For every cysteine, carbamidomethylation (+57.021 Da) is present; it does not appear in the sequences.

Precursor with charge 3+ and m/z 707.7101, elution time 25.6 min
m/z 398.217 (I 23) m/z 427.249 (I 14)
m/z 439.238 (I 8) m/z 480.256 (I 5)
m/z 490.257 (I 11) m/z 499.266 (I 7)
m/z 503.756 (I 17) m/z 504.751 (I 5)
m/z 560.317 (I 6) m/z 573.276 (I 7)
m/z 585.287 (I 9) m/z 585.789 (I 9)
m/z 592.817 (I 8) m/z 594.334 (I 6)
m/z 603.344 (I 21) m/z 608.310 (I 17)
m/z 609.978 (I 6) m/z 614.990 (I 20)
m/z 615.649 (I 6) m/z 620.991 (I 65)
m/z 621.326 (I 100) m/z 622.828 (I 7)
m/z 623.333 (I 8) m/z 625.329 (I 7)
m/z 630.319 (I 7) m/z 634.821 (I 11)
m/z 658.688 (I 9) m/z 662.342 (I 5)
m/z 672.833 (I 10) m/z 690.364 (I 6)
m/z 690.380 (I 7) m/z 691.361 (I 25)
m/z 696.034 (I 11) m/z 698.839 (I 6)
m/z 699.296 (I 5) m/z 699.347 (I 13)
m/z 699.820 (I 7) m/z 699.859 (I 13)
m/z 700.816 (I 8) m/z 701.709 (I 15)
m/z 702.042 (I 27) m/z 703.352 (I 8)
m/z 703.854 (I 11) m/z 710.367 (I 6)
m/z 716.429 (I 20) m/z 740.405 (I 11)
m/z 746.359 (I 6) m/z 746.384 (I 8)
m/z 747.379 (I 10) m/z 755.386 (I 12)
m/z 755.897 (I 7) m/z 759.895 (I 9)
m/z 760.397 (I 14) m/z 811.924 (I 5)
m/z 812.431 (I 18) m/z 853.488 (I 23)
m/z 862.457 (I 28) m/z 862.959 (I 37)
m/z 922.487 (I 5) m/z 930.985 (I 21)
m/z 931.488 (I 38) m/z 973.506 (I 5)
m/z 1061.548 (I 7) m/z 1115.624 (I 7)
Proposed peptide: FIHTIQHEYVHILNQTK, 99%
Modified residues: none; Elemental formula: C98H149N27O26; Calculated mass: 2120.1167 Da; Error: -3.9 ppm; Bonds covered: 13 of 16; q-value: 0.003; Source protein: Substrate import-associated zinc metallohydrolase lipoprotein (BB050_03801, A0AAC9GJR1); Residues: 157-173; Neutral mass: 2120.108 Da; Stretches of unproven order: N14-K17
Assigned peaks: 398.22 b3; 427.25 y7++; 439.24 b7++; 480.26 internal HTIQ; 490.26 y4; 499.27 b4; 503.76 b8++; 585.29 b9++; 585.79 b9++ isotope; 594.33 b5-H2O; 603.34 y5; 620.99 y15+++; 621.33 y15+++ isotope; 622.83 y10++; 623.33 y10++ isotope; 634.82 b10++; 658.69 y16+++; 691.36 y11++; 701.71 precursor-H2O+++; 702.04 precursor-NH3+++; 703.35 b11++; 703.85 b11++ isotope; 716.43 y6; 740.41 b6; 746.38 y12-H2O++; 755.39 y12++; 759.90 b12++; 760.40 b12++ isotope; 811.92 y13++; 853.49 y7; 862.46 y14++; 862.96 y14++ isotope; 930.99 y15++; 931.49 y15++ isotope; 1115.62 y9

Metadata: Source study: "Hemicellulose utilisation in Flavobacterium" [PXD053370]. Sample organism: Flavobacterium sp. F52. Experimental condition: strain: DSM2064 (UW101); material: whole cells; medium: minimal A medium with glucose. Peptides were generated by digestion with trypsin. These spectra were measured on Orbitrap Fusion.